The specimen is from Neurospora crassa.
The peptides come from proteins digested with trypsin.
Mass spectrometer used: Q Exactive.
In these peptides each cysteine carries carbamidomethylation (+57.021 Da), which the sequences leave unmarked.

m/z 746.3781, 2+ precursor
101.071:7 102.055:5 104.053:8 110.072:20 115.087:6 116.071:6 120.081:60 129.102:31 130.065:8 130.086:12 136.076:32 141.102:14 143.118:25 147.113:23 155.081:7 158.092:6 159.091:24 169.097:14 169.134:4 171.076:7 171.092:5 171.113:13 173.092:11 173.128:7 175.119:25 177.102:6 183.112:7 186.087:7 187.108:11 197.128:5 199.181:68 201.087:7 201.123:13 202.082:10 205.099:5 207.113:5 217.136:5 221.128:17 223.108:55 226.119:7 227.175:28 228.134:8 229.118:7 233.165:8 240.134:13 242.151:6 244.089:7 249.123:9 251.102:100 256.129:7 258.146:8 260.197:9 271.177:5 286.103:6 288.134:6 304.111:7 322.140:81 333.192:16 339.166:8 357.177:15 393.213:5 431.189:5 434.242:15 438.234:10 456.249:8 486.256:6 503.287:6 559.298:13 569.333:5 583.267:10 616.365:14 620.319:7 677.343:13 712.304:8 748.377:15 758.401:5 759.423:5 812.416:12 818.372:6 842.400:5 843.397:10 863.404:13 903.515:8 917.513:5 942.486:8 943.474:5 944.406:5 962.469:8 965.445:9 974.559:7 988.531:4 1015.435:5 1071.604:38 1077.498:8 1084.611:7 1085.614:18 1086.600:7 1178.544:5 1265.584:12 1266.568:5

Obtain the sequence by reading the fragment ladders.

Precursor m/z = 746.3781, charge = 2+, neutral mass = 1490.742 Da.

y ladder from the C-terminus, baseline water + proton = 19.018:
y1 147.113: +128.095 = K
y2 333.192: +186.079 = W
y3 434.242: +101.050 = T
y4 620.319: +186.077 = W
y5 677.343: +57.024 = G
y6 748.377: +71.034 = A
y7 863.404: +115.027 = D
y8 962.469: +99.065 = V
y9 1077.498: +115.029 = D
y10 1178.544: +101.046 = T
y11 1265.584: +87.040 = S
Delta mass, final y ion to intact peptide (MH+): 226.16 = a gap consistent with L/I + L/I

Combined: [226.16]STDVDAGWTWK. These steps give only the mass of each gap.

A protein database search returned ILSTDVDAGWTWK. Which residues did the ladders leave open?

226.16: IL, 226.168 by calculation
Whole peptide: calculated 1490.741 Da, measured 1490.742.

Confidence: 99%
Peaks accounted for:
y1 147.113
y2 333.192
y3 434.242
y4 620.319
y5 677.343
y6 748.377
y7 863.404
y8 962.469
y9 1077.498
y10 1178.544
y11 1265.584
b2 227.175
y1-H2O 129.102
y1-NH3 130.086
a2 199.181
int. STD-H2O 286.103
int. STD 304.111
W immonium 159.091